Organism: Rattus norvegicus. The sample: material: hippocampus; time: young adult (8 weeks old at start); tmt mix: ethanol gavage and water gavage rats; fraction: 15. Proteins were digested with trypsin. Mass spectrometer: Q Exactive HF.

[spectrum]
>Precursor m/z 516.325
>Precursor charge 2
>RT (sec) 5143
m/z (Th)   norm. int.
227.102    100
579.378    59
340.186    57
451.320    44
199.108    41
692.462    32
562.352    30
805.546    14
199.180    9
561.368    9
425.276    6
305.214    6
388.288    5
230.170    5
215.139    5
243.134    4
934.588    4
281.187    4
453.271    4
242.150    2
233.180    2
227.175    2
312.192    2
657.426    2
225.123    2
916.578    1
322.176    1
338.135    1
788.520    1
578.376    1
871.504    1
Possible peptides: {"LEPAGLK[TMTpro]": "65%"}
Precursor neutral mass: 1030.635 Da
Peak identities: [(215.139, "a2"), (225.123, "b2-18"), (242.150, "internal-AGL"), (243.134, "b2"), (305.214, "cleaved tag"), (312.192, "a3"), (322.176, "b3-18"), (340.186, "b3"), (451.320, "y1"), (692.462, "y4")]